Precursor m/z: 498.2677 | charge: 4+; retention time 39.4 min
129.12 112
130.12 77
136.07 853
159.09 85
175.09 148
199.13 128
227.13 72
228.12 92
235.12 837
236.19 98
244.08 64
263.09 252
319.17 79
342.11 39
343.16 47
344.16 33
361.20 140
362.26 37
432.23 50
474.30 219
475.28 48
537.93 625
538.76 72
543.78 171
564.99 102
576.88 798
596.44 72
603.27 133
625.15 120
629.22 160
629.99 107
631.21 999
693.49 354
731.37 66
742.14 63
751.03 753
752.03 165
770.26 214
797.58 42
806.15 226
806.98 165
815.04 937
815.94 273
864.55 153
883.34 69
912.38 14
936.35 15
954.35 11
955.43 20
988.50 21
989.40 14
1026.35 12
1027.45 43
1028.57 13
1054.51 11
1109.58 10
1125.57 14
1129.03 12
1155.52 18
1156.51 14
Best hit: VYVQDKLREQGAELWR [confident]
Mods: none
Molecular formula: C89H140N26O26
Calculated monoisotopic mass: 1989.0432 Da
Explained intensity: 68%
Bonds covered: 12 of 15
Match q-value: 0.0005
Order not fixed by the main ion series: L7-R8, E9-Q10, G11-A12
Fragment ions: 136.07 is immonium Y, 159.09 is immonium W, 175.09 is y1, 235.12 is a2, 263.09 is b2, 343.16 is y2-H2O, 361.20 is y2, 474.30 is y3, 475.28 is y3 isotope, 543.78 is y13+++, 576.88 is y14+++, 603.27 is y4, 629.22 is y10++, 631.21 is y15+++, 693.49 is y11++, 731.37 is y6, 751.03 is y12++, 815.04 is y13++, 864.55 is y14++, 988.50 is y8, 989.40 is y8 isotope

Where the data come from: Proteins were subjected to digestion with trypsin. MS2 spectra: HCD, acquired on Orbitrap Fusion. Low-resolution MS/MS; allow 0.5 m/z on fragment masses.